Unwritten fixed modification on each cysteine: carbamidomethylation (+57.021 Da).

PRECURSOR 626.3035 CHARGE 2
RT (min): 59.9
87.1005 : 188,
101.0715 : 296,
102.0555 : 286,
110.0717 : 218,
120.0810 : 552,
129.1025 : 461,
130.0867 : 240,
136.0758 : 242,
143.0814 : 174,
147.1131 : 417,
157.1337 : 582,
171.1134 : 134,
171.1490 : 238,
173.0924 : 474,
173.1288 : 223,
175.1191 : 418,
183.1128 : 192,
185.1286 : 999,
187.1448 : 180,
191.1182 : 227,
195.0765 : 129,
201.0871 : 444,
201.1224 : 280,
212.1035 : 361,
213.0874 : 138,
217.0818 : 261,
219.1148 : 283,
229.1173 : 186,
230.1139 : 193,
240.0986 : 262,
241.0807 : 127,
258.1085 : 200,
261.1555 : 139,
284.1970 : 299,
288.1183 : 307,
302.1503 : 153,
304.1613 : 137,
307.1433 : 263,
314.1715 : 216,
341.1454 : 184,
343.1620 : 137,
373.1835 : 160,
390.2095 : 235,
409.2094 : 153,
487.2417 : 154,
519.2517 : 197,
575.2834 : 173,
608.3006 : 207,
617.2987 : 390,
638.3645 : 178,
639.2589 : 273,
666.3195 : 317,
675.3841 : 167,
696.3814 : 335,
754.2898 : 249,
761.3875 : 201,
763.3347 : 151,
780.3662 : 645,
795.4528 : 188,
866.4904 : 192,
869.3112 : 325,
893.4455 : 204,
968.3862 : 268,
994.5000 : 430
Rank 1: QETINFETNR
ID confidence: 99%
Also possible: none found
Formula: C52H82N16O20 | Calculated monoisotopic mass: 1250.5891 Da | Mass error: +2.6 ppm | Share of listed intensity explained: 30% | Cleavages seen: 7 of 9 | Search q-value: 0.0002 | Neutral mass: 1250.592 Da | Stretches of unproven order: Q1-E2, T8-N9
Matched peaks: 101.07: a1, 102.06: Imm-E, 120.08: Imm-F, 175.12: y1, 230.11: a2, 240.10: b2-H2O, 241.08: b2-NH3, 258.11: b2, 341.15: b3-H2O, 373.18: y3-NH3, 390.21: y3, 519.25: y4, 617.30: precursor-H2O²⁺, 666.32: y5, 763.33: y6-NH3, 780.37: y6, 893.45: y7, 994.50: y8

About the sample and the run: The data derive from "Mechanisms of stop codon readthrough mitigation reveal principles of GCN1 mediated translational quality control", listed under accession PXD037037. Species in the dataset: Caenorhabditis elegans and Homo sapiens. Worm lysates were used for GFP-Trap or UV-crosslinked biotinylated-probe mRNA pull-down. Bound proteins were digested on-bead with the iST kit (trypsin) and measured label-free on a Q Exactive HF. Enzyme used for proteolysis: trypsin. The fragmentation method was HCD, and the measurements were made on Q Exactive HF.